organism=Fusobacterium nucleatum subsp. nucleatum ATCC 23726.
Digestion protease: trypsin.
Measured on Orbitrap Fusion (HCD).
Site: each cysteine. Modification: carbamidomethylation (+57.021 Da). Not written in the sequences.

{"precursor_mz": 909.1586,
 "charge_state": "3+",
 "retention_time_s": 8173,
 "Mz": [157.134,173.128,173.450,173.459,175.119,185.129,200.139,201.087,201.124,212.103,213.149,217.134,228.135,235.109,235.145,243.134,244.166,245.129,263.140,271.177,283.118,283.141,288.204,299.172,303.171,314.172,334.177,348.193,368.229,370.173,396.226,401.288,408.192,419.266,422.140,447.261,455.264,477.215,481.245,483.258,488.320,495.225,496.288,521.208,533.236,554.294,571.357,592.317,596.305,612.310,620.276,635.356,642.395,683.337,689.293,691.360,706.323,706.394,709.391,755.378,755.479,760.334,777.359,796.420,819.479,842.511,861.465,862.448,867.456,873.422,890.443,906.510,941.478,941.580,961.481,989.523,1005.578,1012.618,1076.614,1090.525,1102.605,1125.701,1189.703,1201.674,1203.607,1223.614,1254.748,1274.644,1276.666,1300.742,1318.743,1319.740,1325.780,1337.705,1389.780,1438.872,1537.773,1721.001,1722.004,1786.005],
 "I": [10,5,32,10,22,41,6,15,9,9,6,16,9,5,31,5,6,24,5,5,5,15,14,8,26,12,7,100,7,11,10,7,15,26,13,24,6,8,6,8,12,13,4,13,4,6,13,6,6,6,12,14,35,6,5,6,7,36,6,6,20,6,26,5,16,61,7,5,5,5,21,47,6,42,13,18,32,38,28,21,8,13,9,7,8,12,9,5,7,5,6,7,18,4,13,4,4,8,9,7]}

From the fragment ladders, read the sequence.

Precursor (3+) at m/z 909.1586: neutral mass 2724.454 Da.

Here is the y series, read from the C-terminus and starting from water plus a proton (19.018):
y1 175.119: +156.101 = R
y2 288.204: +113.085 = L/I
y3 401.288: +113.084 = L/I
y4 488.320: +87.032 = S
y5 635.356: +147.036 = M(+15.99)
y6 706.394: +71.038 = A
y7 819.479: +113.085 = L/I
y8 906.510: +87.031 = S
y9 1005.578: +99.068 = V
y10 1076.614: +71.036 = A
y11 1189.703: +113.089 = L/I
y12 1318.743: +129.040 = E
y13 1389.780: +71.037 = A
Beyond the last y ion, up to the whole peptide (MH+): 1335.68 = a gap that this step does not resolve

b ladder, starting at 1.007 for a proton, read from the N-terminus:
b2 185.129: +184.122 = a gap that may be A + L/I (this step gives no order)
b3 348.193: +163.064 = Y
b4 447.261: +99.068 = V
b? 941.478: +494.217 = a gap that this step does not resolve
b? 1223.614: +282.136 = a gap that this step does not resolve

Joining the ladders at b 1223.614 and y 1389.780: 113.07 = L/I

These singly charged ions give only part of the sequence: [gap 184.122]YV[gap 494.217][gap 282.136]LAELAVSLAM(ox)SLLR. Any L could be I.

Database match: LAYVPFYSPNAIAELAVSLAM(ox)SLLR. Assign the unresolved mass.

184.122: LA, 184.121 by calculation
494.217: PFYS, 494.217 by calculation
282.136: PNA, 282.133 by calculation
The peptide's calculated mass is 2724.456 Da.

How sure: 99%
Assignments:
175.119: y1+
288.204: y2+
401.288: y3+
488.320: y4+
635.356: y5+
706.394: y6+
819.479: y7+
906.510: y8+
1005.578: y9+
1076.614: y10+
1189.703: y11+
1318.743: y12+
1389.780: y13+
185.129: b2+
348.193: b3+
447.261: b4+
941.478: b8+
1223.614: b11+
271.177: y2-NH3+
571.357: y5-CH4SO+
642.395: y6-CH4SO+
755.479: y7-CH4SO+
842.511: y8-CH4SO+
941.580: y9-CH4SO+
1012.618: y10-CH4SO+
1125.701: y11-CH4SO+
1254.748: y12-CH4SO+
1300.742: y12-H2O+
1325.780: y13-CH4SO+
1438.872: y14-CH4SO+
1721.001: y17-CH4SO+
157.134: a2+
419.266: a4+
283.141: internal-PNA
299.172: internal-NAI
314.172: internal-IAE
334.177: internal-AYV
370.173: internal-SPNA
396.226: internal-PNAI
408.192: internal-PFY
495.225: internal-PFYS
596.305: internal-PNAIAE
706.323: internal-PFYSPN
1319.740: y12+ isotope
1722.004: y17-CH4SO+ isotope